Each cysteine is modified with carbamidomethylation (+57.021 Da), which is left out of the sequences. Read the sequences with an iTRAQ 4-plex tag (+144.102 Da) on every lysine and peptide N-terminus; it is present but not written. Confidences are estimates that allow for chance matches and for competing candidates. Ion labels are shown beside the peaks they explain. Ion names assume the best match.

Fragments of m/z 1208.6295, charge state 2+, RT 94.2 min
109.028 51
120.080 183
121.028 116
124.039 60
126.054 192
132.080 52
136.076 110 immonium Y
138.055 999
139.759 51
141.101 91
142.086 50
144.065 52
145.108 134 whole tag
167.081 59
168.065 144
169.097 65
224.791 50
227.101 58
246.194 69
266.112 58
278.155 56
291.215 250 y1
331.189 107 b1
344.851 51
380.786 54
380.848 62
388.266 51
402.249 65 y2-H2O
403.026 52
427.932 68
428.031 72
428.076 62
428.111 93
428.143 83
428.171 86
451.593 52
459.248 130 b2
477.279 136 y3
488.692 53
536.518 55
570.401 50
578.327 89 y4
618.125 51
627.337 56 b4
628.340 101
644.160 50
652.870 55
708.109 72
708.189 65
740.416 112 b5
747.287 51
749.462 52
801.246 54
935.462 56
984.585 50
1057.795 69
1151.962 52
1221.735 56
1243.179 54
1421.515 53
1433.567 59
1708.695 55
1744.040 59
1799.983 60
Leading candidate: WQPAIATVDSYVISYTGEK, 0.90
Mods: only the fixed ones | Calculated mass: 2415.2566 Da | Precursor mass error: -5.0 ppm | From protein: Tenascin (TNC, P24821) | Order not fixed by the main ion series: P3-A4, A6-Y15, G17-E18

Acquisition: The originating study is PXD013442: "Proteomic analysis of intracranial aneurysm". Sampled organism(s): Homo sapiens. Sample conditions: material: brain vessel tissue; groups in itraq mix: control and three intracranial aneurysm subgroups (pooled). The sample was digested using trypsin. Acquisition details: instrument LTQ Orbitrap, fragmentation HCD.